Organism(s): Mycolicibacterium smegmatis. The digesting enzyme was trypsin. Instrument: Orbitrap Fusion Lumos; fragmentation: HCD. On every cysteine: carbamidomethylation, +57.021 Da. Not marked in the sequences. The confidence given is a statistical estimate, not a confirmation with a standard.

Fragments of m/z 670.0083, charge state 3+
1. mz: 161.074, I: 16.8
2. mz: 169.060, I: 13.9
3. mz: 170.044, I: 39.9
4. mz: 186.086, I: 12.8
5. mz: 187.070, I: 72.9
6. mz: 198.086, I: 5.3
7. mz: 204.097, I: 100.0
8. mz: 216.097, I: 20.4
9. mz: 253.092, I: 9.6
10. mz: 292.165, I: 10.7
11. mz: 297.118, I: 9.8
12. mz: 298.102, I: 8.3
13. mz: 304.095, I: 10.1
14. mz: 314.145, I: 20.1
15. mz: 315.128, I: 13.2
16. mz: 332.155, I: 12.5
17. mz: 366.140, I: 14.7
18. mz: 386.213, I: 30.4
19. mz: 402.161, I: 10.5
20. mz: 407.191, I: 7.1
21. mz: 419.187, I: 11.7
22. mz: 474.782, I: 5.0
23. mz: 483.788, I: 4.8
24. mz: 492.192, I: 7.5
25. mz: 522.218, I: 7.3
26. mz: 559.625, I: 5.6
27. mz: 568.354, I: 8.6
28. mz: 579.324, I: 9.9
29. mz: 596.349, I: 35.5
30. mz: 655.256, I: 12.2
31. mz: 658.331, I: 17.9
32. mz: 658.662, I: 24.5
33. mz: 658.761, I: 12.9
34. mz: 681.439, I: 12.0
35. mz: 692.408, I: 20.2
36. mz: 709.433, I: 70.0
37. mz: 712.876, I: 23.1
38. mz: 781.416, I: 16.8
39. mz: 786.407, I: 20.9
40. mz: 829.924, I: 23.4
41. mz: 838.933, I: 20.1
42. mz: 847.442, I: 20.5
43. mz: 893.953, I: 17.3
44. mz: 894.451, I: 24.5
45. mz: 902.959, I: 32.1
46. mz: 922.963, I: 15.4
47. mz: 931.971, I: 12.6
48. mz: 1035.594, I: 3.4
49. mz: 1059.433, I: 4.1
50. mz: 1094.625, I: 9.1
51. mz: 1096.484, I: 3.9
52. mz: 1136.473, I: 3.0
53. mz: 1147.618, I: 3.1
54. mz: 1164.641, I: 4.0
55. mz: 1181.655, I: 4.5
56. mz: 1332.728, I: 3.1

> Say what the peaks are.
- 186.09: y2-H2O
- 187.07: y2-NH3
- 198.09: int(QS-H2O)
- 204.10: y2
- 216.10: int(QS)
- 314.15: y3-H2O
- 315.13: y3-NH3
- 332.16: y3
- 386.21: b3
- 402.16: y4-NH3
- 419.19: y4
- 474.78: b8-H2O^2+
- 483.79: b8^2+
- 568.35: a5
- 579.32: b5-NH3
- 596.35: b5
- 681.44: a6
- 692.41: b6-NH3
- 709.43: b6
- 712.88: b13-H2O^2+
- 786.41: b14-H2O^2+
- 829.92: b15-H2O^2+
- 838.93: b15^2+
- 893.95: b16-H2O^2+
- 894.45: b16-NH3^2+
- 902.96: b16^2+
- 922.96: b17-NH3^2+
- 1094.63: b9
- 1164.64: b10-NH3
- 1181.66: b10

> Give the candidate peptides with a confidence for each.
QTRPILKEQSSSSFSQGQ (99%)

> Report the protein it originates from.
Keratin, type I cytoskeletal 16 (KRT16, P08779, Homo sapiens), residues 454 to 471.

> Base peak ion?
mz=204.097; ion=y2; description=the last 2 residues (GQ), charge 1+

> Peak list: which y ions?
y2, y3 and y4.